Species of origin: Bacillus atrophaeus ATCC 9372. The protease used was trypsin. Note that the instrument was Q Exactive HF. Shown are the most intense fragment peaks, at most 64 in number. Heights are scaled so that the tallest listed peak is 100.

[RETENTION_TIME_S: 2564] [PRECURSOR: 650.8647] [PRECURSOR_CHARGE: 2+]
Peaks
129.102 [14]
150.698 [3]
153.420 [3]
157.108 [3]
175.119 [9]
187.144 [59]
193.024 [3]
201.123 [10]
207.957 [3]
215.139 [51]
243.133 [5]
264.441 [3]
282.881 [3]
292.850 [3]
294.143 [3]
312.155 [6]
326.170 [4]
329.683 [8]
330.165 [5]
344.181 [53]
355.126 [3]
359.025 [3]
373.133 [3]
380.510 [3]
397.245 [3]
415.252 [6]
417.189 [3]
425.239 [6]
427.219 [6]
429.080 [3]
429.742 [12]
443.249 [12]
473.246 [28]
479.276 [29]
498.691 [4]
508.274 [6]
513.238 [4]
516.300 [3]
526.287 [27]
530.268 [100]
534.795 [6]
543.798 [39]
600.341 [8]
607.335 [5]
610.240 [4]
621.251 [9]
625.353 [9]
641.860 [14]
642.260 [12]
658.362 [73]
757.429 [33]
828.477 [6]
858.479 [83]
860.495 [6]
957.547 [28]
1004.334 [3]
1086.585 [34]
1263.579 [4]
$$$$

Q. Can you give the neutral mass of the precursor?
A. 1299.715 Da, obtained as 2 × (m/z − 1.00728).

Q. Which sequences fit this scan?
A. TLEVTVKGPGSGR, probability 0.99

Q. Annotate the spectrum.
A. [(175.119, "y1 +R"), (473.246, "y5"), (530.268, "y6 +G"), (658.362, "y7 +K"), (329.683, "y7²⁺"), (757.429, "y8 +V"), (858.479, "y9 +T"), (429.742, "y9²⁺"), (957.547, "y10 +V"), (479.276, "y10²⁺"), (1086.585, "y11 +E"), (543.798, "y11²⁺"), (600.341, "y12²⁺ +L"), (215.139, "b2 +TL"), (344.181, "b3 +E"), (443.249, "b4 +V"), (828.477, "b8"), (157.108, "y1-H2O"), (513.238, "y6-NH3"), (534.795, "y11-H2O²⁺"), (326.170, "b3-H2O"), (425.239, "b4-H2O"), (526.287, "b5-H2O"), (625.353, "b6-H2O"), (187.144, "a2"), (415.252, "a4"), (641.860, "prec-H2O²⁺"), (201.123, "internal-VT"), (243.133, "internal-LE"), (312.155, "internal-EVT-H2O"), (330.165, "internal-EVT")]